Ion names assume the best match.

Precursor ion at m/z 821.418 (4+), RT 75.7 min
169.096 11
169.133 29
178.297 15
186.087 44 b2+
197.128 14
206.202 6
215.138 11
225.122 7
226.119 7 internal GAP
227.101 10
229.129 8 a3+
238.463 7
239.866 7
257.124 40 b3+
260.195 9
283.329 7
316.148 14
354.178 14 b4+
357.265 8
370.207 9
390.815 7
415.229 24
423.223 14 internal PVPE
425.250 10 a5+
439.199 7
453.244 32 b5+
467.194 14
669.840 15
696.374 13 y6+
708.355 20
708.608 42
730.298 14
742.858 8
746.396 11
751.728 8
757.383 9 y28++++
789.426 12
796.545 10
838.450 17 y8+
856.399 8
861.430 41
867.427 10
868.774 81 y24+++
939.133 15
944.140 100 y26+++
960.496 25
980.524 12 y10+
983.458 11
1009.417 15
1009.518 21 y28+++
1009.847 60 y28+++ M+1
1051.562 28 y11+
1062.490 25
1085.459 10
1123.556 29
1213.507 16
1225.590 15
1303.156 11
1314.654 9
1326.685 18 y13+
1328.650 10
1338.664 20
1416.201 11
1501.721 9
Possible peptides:
#1 (+57.02)-AGAPVPEPPKEEQQQALEQFAAAAAHSTPVR (40%)
Precursor neutral mass: 3281.643 Da

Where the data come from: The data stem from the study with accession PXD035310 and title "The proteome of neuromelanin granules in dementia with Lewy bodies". Sampled organism(s): Homo sapiens. Proteolysis was carried out with trypsin. MS2 spectra: HCD, acquired on Orbitrap Fusion Lumos.